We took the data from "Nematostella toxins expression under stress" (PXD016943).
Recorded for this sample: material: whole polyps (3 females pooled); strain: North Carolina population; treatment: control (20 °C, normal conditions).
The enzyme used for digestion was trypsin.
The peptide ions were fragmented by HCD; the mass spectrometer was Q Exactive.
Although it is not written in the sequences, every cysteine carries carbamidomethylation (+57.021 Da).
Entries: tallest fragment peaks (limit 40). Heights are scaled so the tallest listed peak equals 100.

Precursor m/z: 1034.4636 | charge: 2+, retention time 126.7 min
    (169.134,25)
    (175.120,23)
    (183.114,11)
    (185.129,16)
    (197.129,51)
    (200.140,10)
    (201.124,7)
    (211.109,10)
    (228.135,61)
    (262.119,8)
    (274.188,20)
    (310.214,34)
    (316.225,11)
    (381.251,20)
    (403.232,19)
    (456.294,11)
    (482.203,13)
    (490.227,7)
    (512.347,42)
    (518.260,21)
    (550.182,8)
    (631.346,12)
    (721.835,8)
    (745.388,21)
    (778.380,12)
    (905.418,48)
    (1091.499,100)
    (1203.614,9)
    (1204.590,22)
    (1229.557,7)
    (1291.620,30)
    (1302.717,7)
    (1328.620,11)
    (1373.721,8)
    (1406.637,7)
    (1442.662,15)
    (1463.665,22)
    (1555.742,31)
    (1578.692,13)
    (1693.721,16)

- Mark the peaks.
  175.120 (y_1); 183.114 (internal SI-18); 200.140 (a_2); 201.124 (internal SI); 211.109 (b_2-17); 228.135 (b_2); 262.119 (internal NF); 274.188 (y_2); 403.232 (y_3); 490.227 (b_4); 518.260 (y_4); 631.346 (y_5); 745.388 (y_6); 905.418 (y_7); 1091.499 (y_8); 1204.590 (y_9); 1291.620 (y_10); 1406.637 (y_11); 1463.665 (y_12); 1578.692 (y_13); 1693.721 (y_14)

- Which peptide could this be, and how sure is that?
  LNFDDGDSIWCNLDEVR
Probability: 0.99